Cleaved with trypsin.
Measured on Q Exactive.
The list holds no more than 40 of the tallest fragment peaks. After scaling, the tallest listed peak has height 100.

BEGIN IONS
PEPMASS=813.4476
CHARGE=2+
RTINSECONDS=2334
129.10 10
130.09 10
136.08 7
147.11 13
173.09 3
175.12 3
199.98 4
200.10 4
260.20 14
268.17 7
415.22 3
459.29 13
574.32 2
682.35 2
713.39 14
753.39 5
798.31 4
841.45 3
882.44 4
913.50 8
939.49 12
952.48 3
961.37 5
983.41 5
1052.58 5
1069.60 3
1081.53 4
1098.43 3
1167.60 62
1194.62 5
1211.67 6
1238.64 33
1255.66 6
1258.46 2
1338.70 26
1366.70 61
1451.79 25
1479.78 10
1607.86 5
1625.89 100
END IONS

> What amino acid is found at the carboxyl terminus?
Residue: lysine (K).

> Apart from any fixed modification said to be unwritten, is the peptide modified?
None.

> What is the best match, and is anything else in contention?
ATLEAARPEIDAQIK (99%)

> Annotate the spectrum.
129.10,y1-H2O
130.09,y1-NH3
147.11,y1
173.09,b2
200.10,AQ internal
260.20,y2
268.17,b3-H2O
415.22,b4
459.29,y4
574.32,y5
713.39,b7
913.50,y8
939.49,b9
1052.58,b10
1069.60,y9
1167.60,b11
1211.67,y11
1238.64,b12
1338.70,a13
1366.70,b13
1451.79,a14
1479.78,b14
1625.89,p

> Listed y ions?
y1, y2, y4, y5, y8, y9 and y11.